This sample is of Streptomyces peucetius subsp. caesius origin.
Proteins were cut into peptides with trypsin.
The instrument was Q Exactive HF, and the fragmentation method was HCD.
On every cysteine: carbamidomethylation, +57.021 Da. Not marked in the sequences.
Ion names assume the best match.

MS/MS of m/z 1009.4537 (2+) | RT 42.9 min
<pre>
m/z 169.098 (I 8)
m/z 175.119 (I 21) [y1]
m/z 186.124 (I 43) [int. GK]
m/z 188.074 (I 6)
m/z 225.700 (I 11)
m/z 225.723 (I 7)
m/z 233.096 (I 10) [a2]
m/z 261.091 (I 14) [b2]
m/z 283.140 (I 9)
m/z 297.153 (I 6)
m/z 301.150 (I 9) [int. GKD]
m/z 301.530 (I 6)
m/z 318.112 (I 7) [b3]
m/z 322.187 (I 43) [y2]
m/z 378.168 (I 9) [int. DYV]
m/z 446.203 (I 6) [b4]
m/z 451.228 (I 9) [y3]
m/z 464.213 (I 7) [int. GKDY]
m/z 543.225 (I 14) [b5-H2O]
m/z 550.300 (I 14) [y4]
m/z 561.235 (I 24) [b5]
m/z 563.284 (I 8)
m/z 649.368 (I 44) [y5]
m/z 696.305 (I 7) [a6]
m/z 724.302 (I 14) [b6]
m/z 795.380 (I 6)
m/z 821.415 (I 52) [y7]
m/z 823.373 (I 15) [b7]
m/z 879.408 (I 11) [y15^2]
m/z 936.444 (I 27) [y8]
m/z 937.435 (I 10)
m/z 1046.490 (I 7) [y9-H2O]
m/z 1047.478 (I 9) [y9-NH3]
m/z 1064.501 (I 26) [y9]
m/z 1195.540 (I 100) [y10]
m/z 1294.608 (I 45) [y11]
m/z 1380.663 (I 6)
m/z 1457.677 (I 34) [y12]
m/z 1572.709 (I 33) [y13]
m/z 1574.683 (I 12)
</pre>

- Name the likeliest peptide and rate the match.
  MEGKDYVMQDGDVVEFR (99%)

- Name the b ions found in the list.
  b2, b3, b4, b5, b6 and b7.